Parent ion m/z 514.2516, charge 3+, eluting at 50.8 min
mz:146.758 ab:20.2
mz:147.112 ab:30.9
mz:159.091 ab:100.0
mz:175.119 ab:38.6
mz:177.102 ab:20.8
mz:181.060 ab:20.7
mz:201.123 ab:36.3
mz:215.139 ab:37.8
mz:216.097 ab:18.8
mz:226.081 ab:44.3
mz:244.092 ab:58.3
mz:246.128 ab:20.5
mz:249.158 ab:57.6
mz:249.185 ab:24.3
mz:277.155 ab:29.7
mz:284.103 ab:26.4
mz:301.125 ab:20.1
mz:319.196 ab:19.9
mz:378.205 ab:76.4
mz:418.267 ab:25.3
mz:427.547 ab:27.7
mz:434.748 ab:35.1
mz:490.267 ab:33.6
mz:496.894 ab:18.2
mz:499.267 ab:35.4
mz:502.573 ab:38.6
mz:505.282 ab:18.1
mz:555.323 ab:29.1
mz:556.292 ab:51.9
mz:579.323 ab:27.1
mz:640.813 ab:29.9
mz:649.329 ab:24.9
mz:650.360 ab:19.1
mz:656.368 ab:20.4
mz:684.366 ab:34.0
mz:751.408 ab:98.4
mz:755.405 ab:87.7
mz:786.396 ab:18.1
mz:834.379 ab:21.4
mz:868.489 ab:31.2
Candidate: ENWNEIAEHVATK
Estimated confidence: 99%
Alternative assignments: none
Modified residues: none
Formula: C67H101N19O23
Precursor error: +0.8 ppm
Explained intensity: 56%
Backbone bonds with an ion: 10 of 12
Peak annotations: 147.112 y1+ | 319.196 y3+ | 418.267 y4+ | 555.323 y5+ | 684.366 y6+ | 755.405 y7+ | 378.205 y7++ | 868.489 y8+ | 434.748 y8++ | 499.267 y9++ | 556.292 y10++ | 649.329 y11++ | 244.092 b2+ | 201.123 y4-NH3++ | 490.267 y9-H2O++ | 640.813 y11-NH3++ | 226.081 b2-H2O+ | 216.097 a2+ | 159.091 imm W

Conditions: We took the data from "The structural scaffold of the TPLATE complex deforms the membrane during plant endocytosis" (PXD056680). Biological source: Arabidopsis thaliana. Proteolysis: trypsin.